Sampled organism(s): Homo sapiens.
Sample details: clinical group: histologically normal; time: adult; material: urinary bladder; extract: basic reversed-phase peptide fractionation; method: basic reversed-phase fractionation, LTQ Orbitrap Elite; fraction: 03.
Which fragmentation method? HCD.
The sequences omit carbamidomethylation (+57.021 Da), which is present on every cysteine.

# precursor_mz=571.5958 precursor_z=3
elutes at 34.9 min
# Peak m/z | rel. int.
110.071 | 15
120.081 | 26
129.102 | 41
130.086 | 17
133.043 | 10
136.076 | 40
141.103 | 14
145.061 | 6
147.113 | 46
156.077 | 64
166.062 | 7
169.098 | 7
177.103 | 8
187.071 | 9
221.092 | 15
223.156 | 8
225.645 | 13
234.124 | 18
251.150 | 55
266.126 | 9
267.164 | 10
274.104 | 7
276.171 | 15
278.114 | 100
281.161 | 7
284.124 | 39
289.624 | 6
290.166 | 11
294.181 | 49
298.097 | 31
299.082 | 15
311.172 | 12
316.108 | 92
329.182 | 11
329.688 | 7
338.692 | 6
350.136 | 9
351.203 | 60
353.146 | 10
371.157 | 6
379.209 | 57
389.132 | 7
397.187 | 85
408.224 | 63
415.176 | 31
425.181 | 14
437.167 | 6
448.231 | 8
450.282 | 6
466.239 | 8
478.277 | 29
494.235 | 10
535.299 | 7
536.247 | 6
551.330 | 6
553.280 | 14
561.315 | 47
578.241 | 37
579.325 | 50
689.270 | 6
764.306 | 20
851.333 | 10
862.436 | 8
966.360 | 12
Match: LHQVTPADSGEYVCH, high
Mods: only the fixed ones; Chemical formula: C73H109N21O25S; Monoisotopic mass: 1711.7624 Da; Error: +1.8 ppm; Matched intensity: 55%; Cleavages seen: 12 of 14; Protein match: Basement membrane-specific heparan sulfate proteoglycan core protein (HSPG2, P98160); Observed mass: 1711.766 Da; Residues whose order the peaks leave open: L1-H2, G10-E11
Labelled peaks: imm(H) = 110.071 | imm(C(cam)) = 133.043 | imm(Y) = 136.076 | PA-CO internal = 141.103 | SG internal = 145.061 | y1 = 156.077 | PA internal = 169.098 | AD internal = 187.071 | a2 = 223.156 | b2 = 251.150 | HQ internal = 266.126 | ADS internal = 274.104 | b5-H2O^2 = 281.161 | PAD internal = 284.124 | y4^2 = 289.624 | b5^2 = 290.166 | y2-H2O = 298.097 | QVT-H2O internal = 311.172 | y2 = 316.108 | QVT internal = 329.182 | b6-H2O^2 = 329.688 | b6^2 = 338.692 | GEY internal = 350.136 | PADS internal = 371.157 | b3 = 379.209 | DSGE internal = 389.132 | y3 = 415.176 | SGEY internal = 437.167 | a4 = 450.282 | b9-H2O^2 = 466.239 | b4 = 478.277 | a5 = 551.330 | b5-H2O = 561.315 | y4 = 578.241 | b5 = 579.325 | y5-H2O = 689.270 | y6 = 764.306 | y7 = 851.333 | b8 = 862.436 | y8 = 966.360